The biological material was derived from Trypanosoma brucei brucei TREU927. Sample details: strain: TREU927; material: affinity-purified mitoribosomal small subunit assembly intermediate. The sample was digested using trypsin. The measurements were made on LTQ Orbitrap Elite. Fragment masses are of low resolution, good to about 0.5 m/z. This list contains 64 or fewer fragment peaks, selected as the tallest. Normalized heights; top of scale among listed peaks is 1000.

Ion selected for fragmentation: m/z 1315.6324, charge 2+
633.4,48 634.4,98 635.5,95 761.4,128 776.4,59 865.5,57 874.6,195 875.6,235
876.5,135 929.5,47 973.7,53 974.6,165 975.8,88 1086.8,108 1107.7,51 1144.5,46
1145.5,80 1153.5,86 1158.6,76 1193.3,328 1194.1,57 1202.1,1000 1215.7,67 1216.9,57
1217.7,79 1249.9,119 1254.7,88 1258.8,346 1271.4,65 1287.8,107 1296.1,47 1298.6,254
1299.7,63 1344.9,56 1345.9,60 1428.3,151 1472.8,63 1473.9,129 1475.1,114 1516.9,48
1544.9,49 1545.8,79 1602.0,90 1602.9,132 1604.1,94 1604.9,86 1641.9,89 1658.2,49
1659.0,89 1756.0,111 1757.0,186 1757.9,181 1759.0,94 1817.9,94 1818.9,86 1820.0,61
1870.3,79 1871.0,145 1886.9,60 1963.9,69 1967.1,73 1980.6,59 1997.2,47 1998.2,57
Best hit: DLPHTTFSEEEQELVLQC(+57.02)VAQR with an M+1 precursor
Probability: 0.40
Other contenders: DLPHTTFSEEEQ(+0.98)ELVLQC(+57.02)VAQR, 0.35; none of these, 0.25
A deamidated peptide is hard to tell from a heavier isotope of the unmodified one.
Fragment annotation, assuming the first:
y5	633.4
y6	761.4
y7	874.6
y8	973.7
y9	1086.8
y10	1215.7
y10 M+1	1216.9
y12	1472.8
y13	1602.0
b15	1756.0
y15	1817.9
y15 M+1	1818.9
b17	1997.2
b17 M+1	1998.2